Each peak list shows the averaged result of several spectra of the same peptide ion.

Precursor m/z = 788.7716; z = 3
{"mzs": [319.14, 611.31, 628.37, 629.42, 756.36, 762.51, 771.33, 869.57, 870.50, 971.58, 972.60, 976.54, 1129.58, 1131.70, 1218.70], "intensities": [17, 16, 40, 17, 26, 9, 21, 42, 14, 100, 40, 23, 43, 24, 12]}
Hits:
1) FKVGPVPIFYSPYLQLPVGDK, probability 90%
PTMs: none; Formula: C117H174N24O28; Calculated monoisotopic mass: 2363.2929 Da; Matched intensity: 53%; Cleavages seen: 4 of 20
Ion assignments:
319.14: y3
756.36: y7
869.57: y8
1129.58: y10
1131.70: b10-NH3
1218.70: b11-NH3
611.31: b6-NH3 or y6-NH3
628.37: y6 or b6
870.50: y8 iso1

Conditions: Sample from Escherichia coli. The technique used to fragment the peptides was HCD. Fragment masses are of low resolution, good to about 0.5 m/z.